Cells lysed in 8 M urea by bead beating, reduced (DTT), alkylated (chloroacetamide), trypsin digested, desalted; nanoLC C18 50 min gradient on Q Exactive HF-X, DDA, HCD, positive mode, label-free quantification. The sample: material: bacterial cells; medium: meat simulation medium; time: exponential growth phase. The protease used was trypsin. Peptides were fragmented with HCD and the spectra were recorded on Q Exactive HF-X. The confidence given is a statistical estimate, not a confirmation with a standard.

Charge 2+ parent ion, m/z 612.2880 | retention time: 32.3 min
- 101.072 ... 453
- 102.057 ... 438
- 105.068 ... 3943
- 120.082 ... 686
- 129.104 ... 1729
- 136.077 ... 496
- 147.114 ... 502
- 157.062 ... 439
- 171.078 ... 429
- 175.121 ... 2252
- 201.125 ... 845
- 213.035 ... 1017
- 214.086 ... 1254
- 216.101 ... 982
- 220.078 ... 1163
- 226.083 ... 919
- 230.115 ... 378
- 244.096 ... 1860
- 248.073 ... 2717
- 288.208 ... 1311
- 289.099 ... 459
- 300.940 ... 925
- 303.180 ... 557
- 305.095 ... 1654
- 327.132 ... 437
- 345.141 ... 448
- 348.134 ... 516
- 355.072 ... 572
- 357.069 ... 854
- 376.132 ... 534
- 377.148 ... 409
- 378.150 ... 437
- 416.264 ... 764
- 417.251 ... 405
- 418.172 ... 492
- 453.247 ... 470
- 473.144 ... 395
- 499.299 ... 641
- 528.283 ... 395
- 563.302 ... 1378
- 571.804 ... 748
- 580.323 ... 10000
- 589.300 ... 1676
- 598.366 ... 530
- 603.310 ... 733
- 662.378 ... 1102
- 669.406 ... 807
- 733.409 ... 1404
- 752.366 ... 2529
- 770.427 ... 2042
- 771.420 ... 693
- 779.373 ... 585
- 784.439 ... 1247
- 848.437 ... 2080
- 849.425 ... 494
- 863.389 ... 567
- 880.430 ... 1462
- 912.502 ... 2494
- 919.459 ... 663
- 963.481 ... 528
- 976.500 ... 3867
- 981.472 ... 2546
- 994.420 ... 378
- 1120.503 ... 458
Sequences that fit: {"SC(+57.02)GADAVM(+15.99)IQR": 0.99}
Theoretical neutral mass: 1222.5434 Da
Cleavages seen: 9 of 10
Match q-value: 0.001
Taxon: Carnobacterium maltaromaticum
Order taken from the database: S1-C2
Annotated peaks: 101.072 = imm Q, 175.121 = y(1), 220.078 = a(2), 244.096 = internal GAD, 248.073 = b(2), 289.099 = internal C(+57.02)GA, 303.180 = y(2), 305.095 = b(3), 348.134 = a(4), 376.132 = b(4), 416.264 = y(3), 473.144 = b(5)-H2O, 499.299 = y(4)-CH4SO, 563.302 = y(4), 662.378 = y(5), 669.406 = y(6)-CH4SO, 733.409 = y(6), 784.439 = y(7)-CH4SO, 848.437 = y(7), 912.502 = y(9)-CH4SO, 919.459 = y(8), 976.500 = y(9)